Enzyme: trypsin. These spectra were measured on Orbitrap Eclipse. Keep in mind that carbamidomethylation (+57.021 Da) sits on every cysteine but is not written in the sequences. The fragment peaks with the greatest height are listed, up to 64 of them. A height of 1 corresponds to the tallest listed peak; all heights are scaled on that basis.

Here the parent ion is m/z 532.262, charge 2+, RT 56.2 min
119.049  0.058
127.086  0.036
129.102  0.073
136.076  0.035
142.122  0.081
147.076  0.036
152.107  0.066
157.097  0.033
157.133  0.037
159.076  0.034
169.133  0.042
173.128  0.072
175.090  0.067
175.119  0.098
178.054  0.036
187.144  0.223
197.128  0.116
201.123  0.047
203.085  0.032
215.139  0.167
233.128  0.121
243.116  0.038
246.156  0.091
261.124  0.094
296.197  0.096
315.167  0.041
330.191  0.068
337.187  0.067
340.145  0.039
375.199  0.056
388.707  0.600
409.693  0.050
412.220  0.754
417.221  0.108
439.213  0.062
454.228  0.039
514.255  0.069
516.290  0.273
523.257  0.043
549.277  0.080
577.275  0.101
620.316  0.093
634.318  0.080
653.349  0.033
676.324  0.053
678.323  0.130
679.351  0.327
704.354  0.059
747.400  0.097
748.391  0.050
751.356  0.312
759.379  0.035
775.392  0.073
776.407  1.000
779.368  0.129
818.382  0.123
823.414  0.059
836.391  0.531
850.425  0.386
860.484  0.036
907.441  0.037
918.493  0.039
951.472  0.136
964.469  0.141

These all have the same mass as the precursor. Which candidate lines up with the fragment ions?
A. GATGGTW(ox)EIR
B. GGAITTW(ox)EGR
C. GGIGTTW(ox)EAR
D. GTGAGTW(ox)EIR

C, peptide GGIGTTW(ox)EAR. Matched b and y ion counts: 1 for A, 1 for B, 7 for C and 2 for D.

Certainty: high
Fragment ions:
175.119 → y1
246.156 → y2
375.199 → y3
409.693 → y7-H2O^2
523.257 → p-H2O^2
577.275 → y4
678.323 → y5
779.368 → y6
836.391 → y7